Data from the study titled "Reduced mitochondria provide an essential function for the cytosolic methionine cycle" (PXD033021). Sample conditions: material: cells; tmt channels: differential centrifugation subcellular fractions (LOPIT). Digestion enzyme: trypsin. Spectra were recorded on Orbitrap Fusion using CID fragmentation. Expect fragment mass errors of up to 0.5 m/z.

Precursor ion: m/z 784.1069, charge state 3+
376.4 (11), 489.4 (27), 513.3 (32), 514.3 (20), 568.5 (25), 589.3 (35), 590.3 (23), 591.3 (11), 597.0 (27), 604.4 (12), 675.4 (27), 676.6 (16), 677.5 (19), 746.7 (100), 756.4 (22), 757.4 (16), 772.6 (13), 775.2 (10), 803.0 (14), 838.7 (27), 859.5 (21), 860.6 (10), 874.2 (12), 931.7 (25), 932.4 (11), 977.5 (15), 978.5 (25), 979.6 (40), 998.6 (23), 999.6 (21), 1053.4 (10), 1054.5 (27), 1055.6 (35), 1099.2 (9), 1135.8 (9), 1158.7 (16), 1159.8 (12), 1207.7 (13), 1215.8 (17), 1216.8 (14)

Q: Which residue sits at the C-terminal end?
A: Residue: lysine (K).

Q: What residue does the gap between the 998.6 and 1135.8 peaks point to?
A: Taking the difference yields 137.2, in agreement with histidine (H), residue mass 137.1.

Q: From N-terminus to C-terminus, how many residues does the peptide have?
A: Number of residues: 18.

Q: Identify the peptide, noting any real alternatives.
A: (tmt)-QALVDLEHGPSDLAADLK(tmt) (confident)

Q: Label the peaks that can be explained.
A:
y1+	376.4
y2+	489.4
b8++	568.5
b9++	597.0
y3+	604.4
y4+	675.4
b12++	746.7
b5+	756.4
b13++	803.0
b14++	838.7
y6+	859.5
y6+ M+1	860.6
b15++	874.2
b16++	931.7
b7+	998.6
b8+	1135.8
y9+	1158.7
y9+ M+1	1159.8
y10+	1215.8
y10+ M+1	1216.8

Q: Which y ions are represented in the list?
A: y1, y2, y3, y4, y6, y9 and y10.

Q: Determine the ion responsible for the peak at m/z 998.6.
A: m/z 998.6 is identified as b7+, representing the first 7 residues (QALVDLE), charge 1+.

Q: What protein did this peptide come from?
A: 40S ribosomal protein S7 (PAPYR_4824, A0ABQ8UJ93), residues 25 to 42.

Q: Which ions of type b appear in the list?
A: b5, b7, b8, b9, b12, b13, b14, b15 and b16.